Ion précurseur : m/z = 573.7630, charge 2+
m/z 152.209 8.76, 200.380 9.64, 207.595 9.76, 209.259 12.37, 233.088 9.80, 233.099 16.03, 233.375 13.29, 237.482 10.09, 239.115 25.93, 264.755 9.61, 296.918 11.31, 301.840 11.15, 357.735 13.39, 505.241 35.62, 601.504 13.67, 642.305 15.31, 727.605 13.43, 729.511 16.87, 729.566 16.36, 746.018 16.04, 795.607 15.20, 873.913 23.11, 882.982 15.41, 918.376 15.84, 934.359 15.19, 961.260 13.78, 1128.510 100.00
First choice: QTQFHGSEGR (45%)
Marked peaks:
b4 505.24
b5 642.31

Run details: The biological material was derived from Mus musculus. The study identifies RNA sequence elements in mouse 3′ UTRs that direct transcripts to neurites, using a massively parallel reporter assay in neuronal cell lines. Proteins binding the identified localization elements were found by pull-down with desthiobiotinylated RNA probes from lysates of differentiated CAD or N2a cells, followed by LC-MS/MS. Recorded for this sample: material: RNA pull-down eluate from differentiated neuronal cell lysate; extract: desthiobiotinylated RNA affinity purification. The protease here was trypsin. What were the spectra measured on? Q Exactive HF. Charge deconvolution was applied to those fragments whose charge was readable.